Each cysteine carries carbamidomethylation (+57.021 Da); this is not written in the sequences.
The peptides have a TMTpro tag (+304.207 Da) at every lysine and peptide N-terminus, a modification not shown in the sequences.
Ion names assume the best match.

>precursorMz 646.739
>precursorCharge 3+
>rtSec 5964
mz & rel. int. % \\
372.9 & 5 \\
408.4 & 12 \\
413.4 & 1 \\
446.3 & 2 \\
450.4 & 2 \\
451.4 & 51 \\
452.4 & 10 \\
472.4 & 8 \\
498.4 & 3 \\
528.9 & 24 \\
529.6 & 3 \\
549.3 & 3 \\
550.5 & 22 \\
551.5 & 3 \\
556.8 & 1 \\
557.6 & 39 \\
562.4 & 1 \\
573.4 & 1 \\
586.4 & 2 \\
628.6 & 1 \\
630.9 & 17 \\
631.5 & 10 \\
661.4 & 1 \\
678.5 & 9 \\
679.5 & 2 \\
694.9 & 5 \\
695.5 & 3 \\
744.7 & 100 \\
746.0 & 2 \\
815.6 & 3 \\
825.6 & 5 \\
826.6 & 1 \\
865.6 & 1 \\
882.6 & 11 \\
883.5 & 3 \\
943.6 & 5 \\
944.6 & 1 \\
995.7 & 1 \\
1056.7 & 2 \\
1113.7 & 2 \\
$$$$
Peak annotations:
372.9,b(5)^2
408.4,b(6)^2
451.4,y(1)
452.4,y(1) iso1
472.4,b(7)^2
498.4,y(6)^2
528.9,b(8)^2
550.5,y(2)
551.5,y(2) iso1
557.6,b(9)^2
630.9,b(10)^2
631.5,b(4)
678.5,y(3)
679.5,y(3) iso1
694.9,b(11)^2
744.7,b(12)^2
815.6,b(6)
825.6,y(4)
826.6,y(4) iso1
882.6,y(5)
883.5,y(5) iso1
943.6,b(7)
944.6,b(7) iso1
995.7,y(6)
1056.7,b(8)
1113.7,b(9)
Matches:
1) AALALAQLGFQVK: 99%
Modified residues: only the fixed ones
Theoretical neutral mass: 1937.1959 Da
Share of listed intensity explained: 94%
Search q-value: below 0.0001
From protein: Rhodanese-related sulfurtransferase (KY5_0427c, A0A291Q1R9)
Residues: 99-111
Taxon: Streptomyces formicae

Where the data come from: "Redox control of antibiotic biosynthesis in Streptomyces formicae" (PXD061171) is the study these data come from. The sample originates from Streptomyces formicae. Sample details: material: whole-cell biomass; medium: SFM agar; time: 5 days growth. The digesting enzyme was trypsin. The fragmentation method was CID, and the measurements were made on Orbitrap Eclipse. Low-resolution MS/MS; allow 0.5 m/z on fragment masses.